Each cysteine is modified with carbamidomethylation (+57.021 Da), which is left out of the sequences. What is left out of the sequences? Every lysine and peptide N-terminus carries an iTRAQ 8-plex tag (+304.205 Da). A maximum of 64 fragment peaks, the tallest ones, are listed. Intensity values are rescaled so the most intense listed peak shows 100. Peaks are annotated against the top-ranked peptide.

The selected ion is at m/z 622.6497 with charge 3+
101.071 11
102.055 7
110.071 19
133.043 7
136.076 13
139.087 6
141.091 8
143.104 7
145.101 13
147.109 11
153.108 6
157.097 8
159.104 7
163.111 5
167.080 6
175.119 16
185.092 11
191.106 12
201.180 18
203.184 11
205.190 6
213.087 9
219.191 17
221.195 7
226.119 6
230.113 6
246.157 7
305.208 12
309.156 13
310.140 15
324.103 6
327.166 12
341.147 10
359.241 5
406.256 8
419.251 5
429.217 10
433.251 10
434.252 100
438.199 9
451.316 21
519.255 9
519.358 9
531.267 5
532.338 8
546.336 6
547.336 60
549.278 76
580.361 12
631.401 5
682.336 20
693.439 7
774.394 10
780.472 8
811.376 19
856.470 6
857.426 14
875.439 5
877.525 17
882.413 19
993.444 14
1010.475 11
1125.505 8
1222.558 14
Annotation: 175.12 y1 +R, 246.16 y2 +A, 359.24 y3 +I, 682.34 y5 +YC, 811.38 y6 +E, 882.41 y7 +A, 1010.48 y8 +Q, 1125.51 y9 +D, 1222.56 y10 +P, 434.25 b1 +E, 547.34 b2 +L, 856.47 b5 +PPD, 993.44 y8-NH3, 406.26 a1, 310.14 int. PPD, 341.15 int. PDQ, 438.20 int. PPDQ, 101.07 immonium Q, 102.06 immonium E, 133.04 immonium C(cam), 136.08 immonium Y
Best match: ELPPDQAEYCIAR - 99%
Modifications: only the fixed ones
Molecular formula: C74[13C]7H128N21[15N]O26S
Error: -1.2 ppm
Bonds covered: 11 of 12
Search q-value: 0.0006
Residues the ladder does not order: Y9-C10

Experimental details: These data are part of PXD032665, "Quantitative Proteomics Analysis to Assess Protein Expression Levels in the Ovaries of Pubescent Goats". The biological material was derived from Capra hircus. Sample details: strain: Anhui white goat; material: ovary; itraq mix: prepubertal and pubertal ovaries. The protease here was trypsin. Note that the instrument was Q Exactive HF.